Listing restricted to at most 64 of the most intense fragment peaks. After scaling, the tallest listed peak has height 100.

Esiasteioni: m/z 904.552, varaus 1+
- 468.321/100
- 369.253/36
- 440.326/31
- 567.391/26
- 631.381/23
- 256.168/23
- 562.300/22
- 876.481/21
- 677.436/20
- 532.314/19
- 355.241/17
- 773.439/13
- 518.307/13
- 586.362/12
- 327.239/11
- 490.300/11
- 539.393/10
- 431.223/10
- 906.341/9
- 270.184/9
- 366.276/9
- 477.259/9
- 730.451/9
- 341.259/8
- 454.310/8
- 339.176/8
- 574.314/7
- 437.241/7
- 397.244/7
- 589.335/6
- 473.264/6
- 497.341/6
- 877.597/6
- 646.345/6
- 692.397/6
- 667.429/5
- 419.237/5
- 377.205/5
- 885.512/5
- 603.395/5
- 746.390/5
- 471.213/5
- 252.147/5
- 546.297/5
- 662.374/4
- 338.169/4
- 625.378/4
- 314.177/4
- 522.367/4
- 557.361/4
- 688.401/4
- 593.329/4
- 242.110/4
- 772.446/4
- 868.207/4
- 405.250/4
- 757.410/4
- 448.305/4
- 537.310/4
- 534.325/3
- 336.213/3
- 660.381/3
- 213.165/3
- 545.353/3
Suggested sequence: VLVGVVYGV
Match probability: 99%
Modifications: none | Share of listed intensity explained: 45% | Source protein: Sodium/hydrogen exchanger 1 (SLC9A1, P19634) | Species: Homo sapiens | Observed mass: 903.545 Da | Residues whose order the peaks leave open: V1-L2, G8-V9
What each peak is:
- 468.321/100 (b5)
- 369.253/36 (b4)
- 440.326/31 (a5)
- 567.391/26 (b6)
- 631.381/23 (unassigned)
- 256.168/23 (VGV internal)
- 562.300/22 (unassigned)
- 876.481/21 (unassigned)
- 677.436/20 (unassigned)
- 532.314/19 (unassigned)
- 355.241/17 (VGVV internal)
- 773.439/13 (unassigned)
- 518.307/13 (unassigned)
- 586.362/12 (unassigned)
- 327.239/11 (unassigned)
- 490.300/11 (unassigned)
- 539.393/10 (a6)
- 431.223/10 (unassigned)
- 906.341/9 (unassigned)
- 270.184/9 (LVG internal)
- 366.276/9 (unassigned)
- 477.259/9 (unassigned)
- 730.451/9 (b7)
- 341.259/8 (a4)
- 454.310/8 (unassigned)
- 339.176/8 (unassigned)
- 574.314/7 (unassigned)
- 437.241/7 (y4)
- 397.244/7 (unassigned)
- 589.335/6 (unassigned)
- 473.264/6 (unassigned)
- 497.341/6 (unassigned)
- 877.597/6 (unassigned)
- 646.345/6 (unassigned)
- 692.397/6 (y7)
- 667.429/5 (unassigned)
- 419.237/5 (y4-18)
- 377.205/5 (unassigned)
- 885.512/5 (unassigned)
- 603.395/5 (unassigned)
- 746.390/5 (unassigned)
- 471.213/5 (unassigned)
- 252.147/5 (unassigned)
- 546.297/5 (unassigned)
- 662.374/4 (unassigned)
- 338.169/4 (y3)
- 625.378/4 (unassigned)
- 314.177/4 (unassigned)
- 522.367/4 (unassigned)
- 557.361/4 (unassigned)
- 688.401/4 (unassigned)
- 593.329/4 (y6)
- 242.110/4 (unassigned)
- 772.446/4 (unassigned)
- 868.207/4 (unassigned)
- 405.250/4 (unassigned)
- 757.410/4 (unassigned)
- 448.305/4 (unassigned)
- 537.310/4 (unassigned)
- 534.325/3 (unassigned)
- 336.213/3 (unassigned)
- 660.381/3 (unassigned)
- 213.165/3 (b2)
- 545.353/3 (unassigned)

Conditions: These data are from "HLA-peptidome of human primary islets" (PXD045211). Taxonomy: Homo sapiens. Experimental condition: material: pancreatic islets; clinical group: non-diabetic donor; treatment: none (untreated); extract: HLA class I-bound peptides (W6/32 immunoprecipitation). The spectra come from peptides that were not subjected to protease digestion. Run on timsTOF SCP.